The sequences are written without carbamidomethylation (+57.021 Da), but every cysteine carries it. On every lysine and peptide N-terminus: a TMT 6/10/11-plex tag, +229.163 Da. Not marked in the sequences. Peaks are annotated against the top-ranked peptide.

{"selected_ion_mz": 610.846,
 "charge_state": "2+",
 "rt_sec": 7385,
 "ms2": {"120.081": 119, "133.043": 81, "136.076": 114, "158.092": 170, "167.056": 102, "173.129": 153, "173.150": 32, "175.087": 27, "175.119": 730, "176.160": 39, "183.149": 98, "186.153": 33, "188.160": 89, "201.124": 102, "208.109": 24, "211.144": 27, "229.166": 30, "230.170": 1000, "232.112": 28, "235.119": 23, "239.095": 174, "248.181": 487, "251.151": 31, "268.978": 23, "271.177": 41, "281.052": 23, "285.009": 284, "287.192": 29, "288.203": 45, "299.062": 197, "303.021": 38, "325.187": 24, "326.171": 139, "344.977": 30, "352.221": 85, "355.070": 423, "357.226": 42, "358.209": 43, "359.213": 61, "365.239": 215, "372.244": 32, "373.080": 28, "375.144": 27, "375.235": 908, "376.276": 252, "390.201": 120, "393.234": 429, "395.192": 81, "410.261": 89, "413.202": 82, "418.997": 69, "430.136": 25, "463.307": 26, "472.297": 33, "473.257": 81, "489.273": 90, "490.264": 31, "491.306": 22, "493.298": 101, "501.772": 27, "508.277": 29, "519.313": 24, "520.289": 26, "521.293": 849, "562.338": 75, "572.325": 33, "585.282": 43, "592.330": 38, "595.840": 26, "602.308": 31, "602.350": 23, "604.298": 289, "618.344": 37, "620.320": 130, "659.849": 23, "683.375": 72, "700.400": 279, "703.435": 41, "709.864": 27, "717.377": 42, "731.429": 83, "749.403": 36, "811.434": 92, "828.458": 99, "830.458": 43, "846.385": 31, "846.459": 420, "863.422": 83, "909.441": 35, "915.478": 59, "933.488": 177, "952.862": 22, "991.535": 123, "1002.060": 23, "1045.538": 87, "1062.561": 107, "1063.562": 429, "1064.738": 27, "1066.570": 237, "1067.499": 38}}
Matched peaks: 175.119 is y1 | 288.203 is y2 | 375.235 is y3 | 490.264 is y4 | 700.400 is y6 | 828.458 is y7 | 393.234 is b1 | 521.293 is b2 | 618.344 is b3 | 731.429 is b4 | 846.459 is b5 | 933.488 is b6 | 158.092 is y1-NH3 | 271.177 is y2-NH3 | 357.226 is y3-H2O | 358.209 is y3-NH3 | 683.375 is y6-NH3 | 811.434 is y7-NH3 | 915.478 is b6-H2O | 365.239 is a1 | 493.298 is a2 | 703.435 is a4 | 173.129 is internal-SI-CO | 183.149 is internal-PI-CO | 201.124 is internal-SI | 211.144 is internal-PI | 326.171 is internal-PID | 413.202 is internal-PIDS | 136.076 is imm. Y | 230.170 is tag ion
Possible identities: {"YQPIDSIR": "confident"}
PTMs: only the fixed ones
Formula: C52[13C]4H90N13[15N]O16
Monoisotopic mass: 1219.6764 Da
Species: Homo sapiens
Precursor neutral mass: 1219.677 Da
Residues whose order the peaks leave open: none

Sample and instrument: Sample origin: Homo sapiens. Experimental condition: material: lung tissue; clinical group: never-smoker lung adenocarcinoma without EGFR or ALK alteration; extract: tryptic peptides, high-pH reversed-phase fraction, global proteome; fraction: 13. The peptides come from proteins digested with trypsin. Acquisition: HCD on Q Exactive.